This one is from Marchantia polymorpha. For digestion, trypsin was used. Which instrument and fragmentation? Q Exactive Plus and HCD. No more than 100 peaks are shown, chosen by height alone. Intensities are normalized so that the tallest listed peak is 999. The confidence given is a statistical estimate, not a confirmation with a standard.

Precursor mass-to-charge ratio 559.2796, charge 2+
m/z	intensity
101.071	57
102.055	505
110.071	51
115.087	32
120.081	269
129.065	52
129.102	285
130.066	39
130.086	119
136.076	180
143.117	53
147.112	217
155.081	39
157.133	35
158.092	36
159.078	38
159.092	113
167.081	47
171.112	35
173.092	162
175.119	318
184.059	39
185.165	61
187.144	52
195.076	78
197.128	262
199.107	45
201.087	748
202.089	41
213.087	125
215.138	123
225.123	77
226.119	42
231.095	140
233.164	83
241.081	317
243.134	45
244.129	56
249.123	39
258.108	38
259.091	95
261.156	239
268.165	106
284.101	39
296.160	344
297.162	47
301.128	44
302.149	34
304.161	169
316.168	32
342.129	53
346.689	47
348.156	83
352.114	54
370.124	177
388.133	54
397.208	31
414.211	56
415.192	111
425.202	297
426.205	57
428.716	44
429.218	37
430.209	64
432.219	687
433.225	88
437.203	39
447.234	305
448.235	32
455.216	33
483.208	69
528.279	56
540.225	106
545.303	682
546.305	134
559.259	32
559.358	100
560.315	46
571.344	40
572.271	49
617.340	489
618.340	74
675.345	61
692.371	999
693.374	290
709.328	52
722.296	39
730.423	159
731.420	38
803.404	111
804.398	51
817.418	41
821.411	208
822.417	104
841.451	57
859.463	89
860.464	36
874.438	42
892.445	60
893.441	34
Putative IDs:
1) EEELGIWNK [0.99]
Modifications: none
Formula: C50H76N12O17
Monoisotopic mass: 1116.5451 Da
Matched intensity: 30%
Protein: Ribonuclease (AXG93_1027s1120, A0A176W327)
Position in protein: 136-144
Species: Marchantia polymorpha
Precursor neutral mass: 1116.545 Da
Explained peaks: 102.055 a1, 129.102 y1-H2O, 130.086 y1-NH3, 147.112 y1, 159.092 imm W, 231.095 a2, 241.081 b2-H2O, 244.129 y2-NH3, 259.091 b2, 261.156 y2, 370.124 b3-H2O, 388.133 b3, 414.211 internal IWN, 430.209 y3-NH3, 447.234 y3, 448.235 y3 isotope, 483.208 b4-H2O, 540.225 b5-H2O, 617.340 y5, 618.340 y5 isotope, 730.423 y6, 841.451 y7-H2O, 859.463 y7, 860.464 y7 isotope